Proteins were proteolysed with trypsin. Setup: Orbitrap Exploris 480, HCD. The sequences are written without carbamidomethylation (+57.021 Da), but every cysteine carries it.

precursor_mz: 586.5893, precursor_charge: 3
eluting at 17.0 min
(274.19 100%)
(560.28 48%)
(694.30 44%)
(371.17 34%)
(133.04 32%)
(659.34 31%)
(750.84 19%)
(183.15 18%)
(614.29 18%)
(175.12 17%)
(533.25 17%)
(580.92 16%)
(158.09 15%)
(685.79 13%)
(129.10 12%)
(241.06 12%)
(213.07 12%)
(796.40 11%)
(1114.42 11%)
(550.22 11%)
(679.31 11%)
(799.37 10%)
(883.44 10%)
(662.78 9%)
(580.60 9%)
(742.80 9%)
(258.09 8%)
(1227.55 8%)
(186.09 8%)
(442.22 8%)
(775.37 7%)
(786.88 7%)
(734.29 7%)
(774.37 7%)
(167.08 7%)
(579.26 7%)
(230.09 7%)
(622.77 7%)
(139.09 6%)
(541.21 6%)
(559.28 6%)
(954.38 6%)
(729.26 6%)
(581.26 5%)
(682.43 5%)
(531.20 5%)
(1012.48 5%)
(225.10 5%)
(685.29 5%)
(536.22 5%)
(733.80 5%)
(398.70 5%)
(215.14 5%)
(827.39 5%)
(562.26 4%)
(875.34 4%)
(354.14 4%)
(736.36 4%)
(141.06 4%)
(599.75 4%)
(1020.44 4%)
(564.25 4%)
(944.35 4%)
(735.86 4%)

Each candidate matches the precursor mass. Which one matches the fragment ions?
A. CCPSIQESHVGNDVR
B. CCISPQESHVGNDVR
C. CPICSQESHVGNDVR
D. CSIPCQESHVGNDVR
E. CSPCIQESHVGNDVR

Answer: C, CPICSQESHVGNDVR. Matched fragment ions of the b and y series: 15 for A, 15 for B, 20 for C, 15 for D and 15 for E.

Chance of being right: 90%
What each peak is: 133.04 a1, 158.09 y1-17, 175.12 y1, 225.10 internal SH, 230.09 a2, 258.09 b2, 274.19 y2, 371.17 b3, 398.70 y7^2+, 442.22 y8^2+, 531.20 b4, 533.25 y14^3+, 541.21 b9-18^2+, 550.22 b9^2+, 560.28 y5, 562.26 y10-17^2+, 580.60 p-18^3+, 580.92 p-17^3+, 599.75 b10^2+, 614.29 y11^2+, 659.34 y6, 685.79 y12-17^2+, 694.30 y12^2+, 729.26 b6-17, 733.80 b13-18^2+, 734.29 b13-18^2+ 13C, 742.80 b13^2+, 750.84 y13^2+, 796.40 y7, 799.37 y14^2+, 875.34 b7, 883.44 y8, 944.35 b8-18, 1012.48 y9